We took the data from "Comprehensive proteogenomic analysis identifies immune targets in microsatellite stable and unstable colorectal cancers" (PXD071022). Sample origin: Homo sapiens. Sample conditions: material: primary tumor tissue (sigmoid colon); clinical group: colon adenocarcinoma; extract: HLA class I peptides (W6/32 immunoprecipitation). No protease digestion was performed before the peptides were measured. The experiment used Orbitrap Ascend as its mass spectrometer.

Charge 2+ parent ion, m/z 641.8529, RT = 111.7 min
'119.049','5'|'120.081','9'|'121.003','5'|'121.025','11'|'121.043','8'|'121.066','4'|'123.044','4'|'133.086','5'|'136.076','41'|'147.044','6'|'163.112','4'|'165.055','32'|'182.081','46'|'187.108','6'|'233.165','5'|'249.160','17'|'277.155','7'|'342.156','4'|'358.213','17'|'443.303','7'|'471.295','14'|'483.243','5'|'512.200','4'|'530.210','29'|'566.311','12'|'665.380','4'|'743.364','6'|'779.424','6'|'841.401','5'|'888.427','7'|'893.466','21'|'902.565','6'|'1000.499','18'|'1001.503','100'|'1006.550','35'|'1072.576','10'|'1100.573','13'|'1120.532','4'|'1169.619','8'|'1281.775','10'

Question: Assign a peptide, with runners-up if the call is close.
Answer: {"IYLNNVIMRF": "99%"}

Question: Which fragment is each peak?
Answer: y4 at 566.311; y5 +V at 665.380; y6 +N at 779.424; y7 +N at 893.466; y8 +L at 1006.550; y9 +Y at 1169.619; b2 +IY at 277.155; a2 at 249.160; F immonium at 120.081; Y immonium at 136.076

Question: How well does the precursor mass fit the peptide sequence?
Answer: Taking 641.8525 as the calculated m/z, the error equals +0.7 ppm.